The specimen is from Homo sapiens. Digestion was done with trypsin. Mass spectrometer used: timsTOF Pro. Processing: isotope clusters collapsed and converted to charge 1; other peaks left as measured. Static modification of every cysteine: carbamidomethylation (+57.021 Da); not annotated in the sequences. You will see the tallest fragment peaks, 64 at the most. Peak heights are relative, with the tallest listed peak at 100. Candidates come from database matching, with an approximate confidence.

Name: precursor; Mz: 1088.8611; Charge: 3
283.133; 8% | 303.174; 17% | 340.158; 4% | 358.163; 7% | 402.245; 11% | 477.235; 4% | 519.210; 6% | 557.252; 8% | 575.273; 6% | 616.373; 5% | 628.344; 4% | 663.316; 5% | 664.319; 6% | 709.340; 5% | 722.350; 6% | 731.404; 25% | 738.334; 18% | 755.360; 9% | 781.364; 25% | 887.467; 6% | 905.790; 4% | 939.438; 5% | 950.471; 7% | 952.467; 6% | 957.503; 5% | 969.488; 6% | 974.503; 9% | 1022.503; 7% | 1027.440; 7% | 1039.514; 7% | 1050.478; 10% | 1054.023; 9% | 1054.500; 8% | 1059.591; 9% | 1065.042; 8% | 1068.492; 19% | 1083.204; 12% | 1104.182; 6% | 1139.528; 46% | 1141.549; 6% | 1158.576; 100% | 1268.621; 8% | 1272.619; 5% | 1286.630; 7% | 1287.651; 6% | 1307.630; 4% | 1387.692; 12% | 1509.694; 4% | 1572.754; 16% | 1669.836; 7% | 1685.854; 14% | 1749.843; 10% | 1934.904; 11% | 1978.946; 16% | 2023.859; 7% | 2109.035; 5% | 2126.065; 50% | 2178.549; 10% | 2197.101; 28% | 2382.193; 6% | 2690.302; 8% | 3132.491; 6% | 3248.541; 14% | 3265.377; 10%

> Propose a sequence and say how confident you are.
{"ISN(+0.98)SATYSGSVAPANSALGQTQPSDQDTLVQR": 0.90}

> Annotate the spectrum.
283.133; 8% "unknown" | 303.174; 17% "y2" | 340.158; 4% "unknown" | 358.163; 7% "unknown" | 402.245; 11% "y3" | 477.235; 4% "unknown" | 519.210; 6% "unknown" | 557.252; 8% "b6-H2O" | 575.273; 6% "b6" | 616.373; 5% "y5" | 628.344; 4% "unknown" | 663.316; 5% "unknown" | 664.319; 6% "unknown" | 709.340; 5% "unknown" | 722.350; 6% "unknown" | 731.404; 25% "y6" | 738.334; 18% "b7" | 755.360; 9% "unknown" | 781.364; 25% "unknown" | 887.467; 6% "unknown" | 905.790; 4% "unknown" | 939.438; 5% "unknown" | 950.471; 7% "unknown" | 952.467; 6% "unknown" | 957.503; 5% "unknown" | 969.488; 6% "unknown" | 974.503; 9% "y8" | 1022.503; 7% "unknown" | 1027.440; 7% "unknown" | 1039.514; 7% "unknown" | 1050.478; 10% "b11-H2O" | 1054.023; 9% "unknown" | 1054.500; 8% "unknown" | 1059.591; 9% "unknown" | 1065.042; 8% "unknown" | 1068.492; 19% "b11" | 1083.204; 12% "precursor-NH3 3+" | 1104.182; 6% "unknown" | 1139.528; 46% "b12" | 1141.549; 6% "y10-NH3" | 1158.576; 100% "y10" | 1268.621; 8% "y11-H2O" | 1272.619; 5% "unknown" | 1286.630; 7% "y11" | 1287.651; 6% "unknown" | 1307.630; 4% "b14" | 1387.692; 12% "y12" | 1509.694; 4% "unknown" | 1572.754; 16% "y14" | 1669.836; 7% "unknown" | 1685.854; 14% "y15" | 1749.843; 10% "b19" | 1934.904; 11% "unknown" | 1978.946; 16% "b21" | 2023.859; 7% "unknown" | 2109.035; 5% "y20-NH3" | 2126.065; 50% "y20" | 2178.549; 10% "unknown" | 2197.101; 28% "y21" | 2382.193; 6% "unknown" | 2690.302; 8% "y26" | 3132.491; 6% "unknown" | 3248.541; 14% "unknown" | 3265.377; 10% "unknown"